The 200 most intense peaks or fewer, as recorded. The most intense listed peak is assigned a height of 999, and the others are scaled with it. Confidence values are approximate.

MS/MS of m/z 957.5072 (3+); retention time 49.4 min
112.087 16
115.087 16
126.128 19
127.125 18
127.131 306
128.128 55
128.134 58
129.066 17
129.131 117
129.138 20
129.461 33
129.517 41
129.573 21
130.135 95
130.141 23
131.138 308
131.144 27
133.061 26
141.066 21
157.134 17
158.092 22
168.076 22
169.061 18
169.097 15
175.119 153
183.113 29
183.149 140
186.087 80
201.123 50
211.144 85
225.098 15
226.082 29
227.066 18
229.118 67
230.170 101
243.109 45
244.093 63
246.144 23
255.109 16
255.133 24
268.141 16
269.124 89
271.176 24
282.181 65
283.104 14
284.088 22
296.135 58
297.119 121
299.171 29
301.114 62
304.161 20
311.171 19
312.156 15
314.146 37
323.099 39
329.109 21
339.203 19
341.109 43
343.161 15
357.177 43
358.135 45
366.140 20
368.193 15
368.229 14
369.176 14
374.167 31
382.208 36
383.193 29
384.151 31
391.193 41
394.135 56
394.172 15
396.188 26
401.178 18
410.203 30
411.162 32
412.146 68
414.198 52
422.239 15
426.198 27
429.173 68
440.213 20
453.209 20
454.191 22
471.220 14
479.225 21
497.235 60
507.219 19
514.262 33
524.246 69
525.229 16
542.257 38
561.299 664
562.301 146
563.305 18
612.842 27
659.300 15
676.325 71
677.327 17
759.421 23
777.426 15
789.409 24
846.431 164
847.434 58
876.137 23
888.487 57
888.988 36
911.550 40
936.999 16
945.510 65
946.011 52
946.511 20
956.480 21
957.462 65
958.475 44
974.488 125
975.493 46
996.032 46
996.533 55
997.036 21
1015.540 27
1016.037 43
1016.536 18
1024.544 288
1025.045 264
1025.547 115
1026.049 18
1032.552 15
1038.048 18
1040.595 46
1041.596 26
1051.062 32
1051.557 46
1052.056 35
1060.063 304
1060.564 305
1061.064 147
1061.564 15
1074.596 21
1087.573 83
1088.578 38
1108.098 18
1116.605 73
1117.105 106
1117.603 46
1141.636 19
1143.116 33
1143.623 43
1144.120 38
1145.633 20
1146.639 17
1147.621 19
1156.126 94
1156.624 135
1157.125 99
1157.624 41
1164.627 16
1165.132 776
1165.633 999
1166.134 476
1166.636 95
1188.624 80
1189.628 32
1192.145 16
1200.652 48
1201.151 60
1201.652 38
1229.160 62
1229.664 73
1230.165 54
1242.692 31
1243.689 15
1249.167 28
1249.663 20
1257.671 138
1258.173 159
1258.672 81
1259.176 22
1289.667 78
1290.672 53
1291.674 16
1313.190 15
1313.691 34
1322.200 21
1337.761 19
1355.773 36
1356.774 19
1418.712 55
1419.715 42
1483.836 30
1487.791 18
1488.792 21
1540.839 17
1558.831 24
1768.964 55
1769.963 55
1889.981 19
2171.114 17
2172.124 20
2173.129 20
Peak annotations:
| m/z | ion |
|---|---|
| 175.119 | y1 |
| 304.161 | y2 |
| 391.193 | y3 |
| 561.299 | y5 |
| 676.325 | y6 |
| 789.409 | y7 |
| 846.431 | y8 |
| 974.488 | y9 |
| 1087.573 | y10 |
| 1188.624 | y11 |
| 1289.667 | y12 |
| 1418.712 | y13 |
| 888.487 | y14^2 |
| 945.510 | y15^2 |
| 996.032 | y16^2 |
| 1024.544 | y17^2 |
| 1060.063 | y18^2 |
| 1116.605 | y19^2 |
| 1165.132 | y20^2 |
| 1200.652 | y21^2 |
| 1229.160 | y22^2 |
| 1257.671 | y23^2 |
| 229.118 | b2 |
| 357.177 | b3 |
| 414.198 | b4 |
| 471.220 | b5 |
| 542.257 | b6 |
| 158.092 | y1-17 |
| 374.167 | y3-17 |
| 659.300 | y6-17 |
| 936.999 | y15-17^2 |
| 1015.540 | y17-18^2 |
| 1016.037 | y17-17^2 |
| 1051.062 | y18-18^2 |
| 1051.557 | y18-17^2 |
| 1108.098 | y19-17^2 |
| 1156.126 | y20-18^2 |
| 1192.145 | y21-17^2 |
| 1249.167 | y23-17^2 |
| 1313.190 | y24-17^2 |
| 396.188 | b4-18 |
| 453.209 | b5-18 |
| 454.191 | b5-17 |
| 524.246 | b6-18 |
| 525.229 | b6-17 |
| 1032.552 | b19-18^2 |
| 201.123 | a2 |
| 514.262 | a6 |
| 129.066 | int GA |
| 169.097 | int AP |
| 183.149 | int PL-28 |
| 186.087 | int QG |
| 211.144 | int PL |
| 243.109 | int QGG |
| 244.093 | int DQ |
| 282.181 | int APL |
| 299.171 | int IQG |
| 301.114 | int DQG |
| 314.146 | int QGGA |
| 339.203 | int GAPL |
| 343.161 | int GLDG |
| 358.135 | int DQGG |
| 112.087 | R-17 immonium |
| 230.170 | intact tag |
| 126.128 | reporter |
| 127.125 | reporter |
| 127.131 | reporter |
| 128.128 | reporter |
| 128.134 | reporter |
| 129.131 | reporter |
| 129.138 | reporter |
| 130.135 | reporter |
| 130.141 | reporter |
| 131.138 | reporter |
| 131.144 | reporter |
| 562.301 | y5+i |
| 563.305 | y5+2i |
| 677.327 | y6+i |
| 847.434 | y8+i |
| 888.988 | y14^2+i |
| 946.011 | y15^2+i |
| 946.511 | y15^2+2i |
| 975.493 | y9+i |
| 996.533 | y16^2+i |
| 997.036 | y16^2+2i |
| 1016.536 | y17-17^2+i |
| 1025.045 | y17^2+i |
| 1025.547 | y17^2+2i |
| 1026.049 | y17^2+3i |
| 1052.056 | y18-17^2+i |
| 1060.564 | y18^2+i |
| 1061.064 | y18^2+2i |
| 1061.564 | y18^2+3i |
| 1088.578 | y10+i |
| 1117.105 | y19^2+i |
| 1117.603 | y19^2+2i |
| 1156.624 | y20-18^2+i |
| 1157.125 | y20-18^2+2i |
| 1157.624 | y20-18^2+3i |
| 1165.633 | y20^2+i |
| 1166.134 | y20^2+2i |
| 1166.636 | y20^2+3i |
| 1189.628 | y11+i |
| 1201.151 | y21^2+i |
| 1201.652 | y21^2+2i |
| 1229.664 | y22^2+i |
| 1230.165 | y22^2+2i |
| 1249.663 | y23-17^2+i |
| 1258.173 | y23^2+i |
| 1258.672 | y23^2+2i |
| 1259.176 | y23^2+3i |
| 1290.672 | y12+i |
| 1291.674 | y12+2i |
| 1313.691 | y24-17^2+i |
| 1419.715 | y13+i |
Candidate peptides: {"LDQGGAPLAGTNK(tmt)ETTIQGLDGLSER": "99%"}
PTMs: a TMT 6/10/11-plex tag on K13
Monoisotopic mass: 2869.4984 Da
Precursor mass error: +0.5 ppm
Bond coverage: 23 of 25
Protein: Fructose-bisphosphate aldolase B (Aldob, Q91Y97)
Position in protein: 109-134
Observed mass: 2869.500 Da

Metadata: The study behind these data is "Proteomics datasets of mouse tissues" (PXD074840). Species sampled: Mus musculus. The sample: strain: C57BL/6N; sex: male and female mixed in TMT set. Digestion protease: trypsin. MS2 spectra: HCD, acquired on Orbitrap Exploris 240.